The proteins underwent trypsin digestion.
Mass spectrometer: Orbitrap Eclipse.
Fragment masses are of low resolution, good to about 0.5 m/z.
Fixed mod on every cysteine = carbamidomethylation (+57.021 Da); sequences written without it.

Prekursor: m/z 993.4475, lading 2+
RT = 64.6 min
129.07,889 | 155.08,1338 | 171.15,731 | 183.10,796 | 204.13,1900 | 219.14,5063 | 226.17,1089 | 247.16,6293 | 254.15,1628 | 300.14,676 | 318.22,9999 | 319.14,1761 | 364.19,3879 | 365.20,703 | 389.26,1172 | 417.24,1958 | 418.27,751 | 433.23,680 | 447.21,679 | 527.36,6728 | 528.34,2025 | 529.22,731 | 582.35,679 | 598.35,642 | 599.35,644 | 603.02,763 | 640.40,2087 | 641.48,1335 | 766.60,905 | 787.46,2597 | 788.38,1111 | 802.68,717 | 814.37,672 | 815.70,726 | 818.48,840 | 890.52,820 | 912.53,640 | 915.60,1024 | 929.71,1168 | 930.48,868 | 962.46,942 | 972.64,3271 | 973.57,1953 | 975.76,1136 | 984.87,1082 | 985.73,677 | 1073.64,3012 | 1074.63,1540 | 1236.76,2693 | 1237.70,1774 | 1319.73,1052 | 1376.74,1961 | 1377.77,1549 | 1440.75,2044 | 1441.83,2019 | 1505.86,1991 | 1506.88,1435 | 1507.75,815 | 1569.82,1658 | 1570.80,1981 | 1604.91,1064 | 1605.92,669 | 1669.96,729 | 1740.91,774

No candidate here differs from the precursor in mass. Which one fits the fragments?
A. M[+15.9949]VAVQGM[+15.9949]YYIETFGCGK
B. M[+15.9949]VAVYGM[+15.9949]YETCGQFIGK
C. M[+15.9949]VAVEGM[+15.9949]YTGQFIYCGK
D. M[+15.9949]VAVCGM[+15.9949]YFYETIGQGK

Option C. Ion matches (b and y): 10 for A, 6 for B, 15 for C and 7 for D.

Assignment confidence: 99%
What each peak is:
* 204.13 = y2
* 364.19 = y3
* 527.36 = y4
* 640.40 = y5
* 787.46 = y6
* 915.60 = y7
* 972.64 = y8
* 1073.64 = y9
* 1236.76 = y10
* 1440.75 = y12
* 1569.82 = y13
* 247.16 = b2
* 318.22 = b3
* 417.24 = b4
* 129.07 = y1-H2O
* 300.14 = b3-H2O
* 1604.91 = b14-H2O
* 219.14 = a2
* 389.26 = a4
* 984.87 = parent-H2O(2+)
* 365.20 = y3 M+1
* 418.27 = b4 M+1
* 788.38 = y6 M+1
* 973.57 = y8 M+1
* 1074.63 = y9 M+1
* 1237.70 = y10 M+1
* 1441.83 = y12 M+1
* 1570.80 = y13 M+1